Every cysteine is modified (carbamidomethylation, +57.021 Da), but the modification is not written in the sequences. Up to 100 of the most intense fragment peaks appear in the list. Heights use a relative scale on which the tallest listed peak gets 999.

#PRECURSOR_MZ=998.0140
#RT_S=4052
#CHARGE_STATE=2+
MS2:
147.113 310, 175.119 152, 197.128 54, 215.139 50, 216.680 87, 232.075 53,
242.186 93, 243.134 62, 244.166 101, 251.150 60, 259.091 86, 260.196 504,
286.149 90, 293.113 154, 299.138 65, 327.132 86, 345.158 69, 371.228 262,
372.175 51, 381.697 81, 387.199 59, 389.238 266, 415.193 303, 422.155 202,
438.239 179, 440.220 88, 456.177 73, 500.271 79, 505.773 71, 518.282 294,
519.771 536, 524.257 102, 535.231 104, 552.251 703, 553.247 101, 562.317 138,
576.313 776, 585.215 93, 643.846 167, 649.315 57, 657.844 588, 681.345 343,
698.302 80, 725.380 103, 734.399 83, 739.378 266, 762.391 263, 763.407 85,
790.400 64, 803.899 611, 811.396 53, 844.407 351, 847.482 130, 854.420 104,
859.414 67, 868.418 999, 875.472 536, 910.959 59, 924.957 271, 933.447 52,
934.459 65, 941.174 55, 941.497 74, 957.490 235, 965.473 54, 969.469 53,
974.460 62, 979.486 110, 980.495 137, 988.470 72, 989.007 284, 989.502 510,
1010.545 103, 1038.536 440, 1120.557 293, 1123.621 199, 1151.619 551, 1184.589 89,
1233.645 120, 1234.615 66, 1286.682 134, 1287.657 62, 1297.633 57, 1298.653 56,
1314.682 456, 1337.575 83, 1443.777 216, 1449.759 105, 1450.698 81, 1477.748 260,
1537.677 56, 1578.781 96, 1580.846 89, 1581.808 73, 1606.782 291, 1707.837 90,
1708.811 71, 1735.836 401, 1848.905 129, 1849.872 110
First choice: REEHPLLYLYYEELK, 0.99
PTMs: none
Formula: C94H139N21O27
Calculated monoisotopic mass: 1994.0149 Da
Precursor mass error: -0.7 ppm
Backbone bonds with an ion: 12 of 14
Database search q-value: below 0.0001
Source protein: Sulfotransferase 1B1 (Sult1b1, Q9QWG7)
Order not fixed by the main ion series: R1-E2, P5-L6
Fragment annotation:
| m/z | ion |
|---|---|
| 147.11 | y1 |
| 260.20 | y2 |
| 389.24 | y3 |
| 518.28 | y4 |
| 681.35 | y5 |
| 844.41 | y6 |
| 957.49 | y7 |
| 1120.56 | y8 |
| 1233.65 | y9 |
| 1443.78 | y11 |
| 1580.85 | y12 |
| 286.15 | b2 |
| 415.19 | b3 |
| 552.25 | b4 |
| 762.39 | b6 |
| 875.47 | b7 |
| 438.24 | b7++ |
| 1038.54 | b8 |
| 519.77 | b8++ |
| 1151.62 | b9 |
| 576.31 | b9++ |
| 1314.68 | b10 |
| 657.84 | b10++ |
| 1477.75 | b11 |
| 739.38 | b11++ |
| 1606.78 | b12 |
| 803.90 | b12++ |
| 1735.84 | b13 |
| 868.42 | b13++ |
| 1848.91 | b14 |
| 924.96 | b14++ |
| 242.19 | y2-H2O |
| 371.23 | y3-H2O |
| 500.27 | y4-H2O |
| 910.96 | y14-H2O++ |
| 859.41 | b13-H2O++ |
| 387.20 | a3 |
| 524.26 | a4 |
| 847.48 | a7 |
| 1010.55 | a8 |
| 1123.62 | a9 |
| 1286.68 | a10 |
| 1449.76 | a11 |
| 1707.84 | a13 |
| 989.01 | precursor-H2O++ |
| 989.50 | precursor-NH3++ |
| 215.14 | EL-CO internal |
| 243.13 | EL internal |
| 259.09 | EE internal |
| 293.11 | YE internal |
| 299.14 | YY-CO internal |
| 327.13 | YY internal |
| 372.18 | EEL internal |
| 422.16 | YEE internal |
| 440.22 | YLY internal |
| 456.18 | YYE internal |
| 585.22 | YYEE internal |

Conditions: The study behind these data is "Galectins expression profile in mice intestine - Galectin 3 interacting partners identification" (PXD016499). The sample originates from Mus musculus. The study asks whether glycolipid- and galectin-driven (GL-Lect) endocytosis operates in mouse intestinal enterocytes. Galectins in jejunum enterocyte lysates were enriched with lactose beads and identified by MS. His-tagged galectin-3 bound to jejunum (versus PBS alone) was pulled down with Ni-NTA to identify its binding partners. Sample details: strain: C57BL/6; material: jejunum enterocytes. Digestion enzyme: trypsin. Fragmentation used: HCD.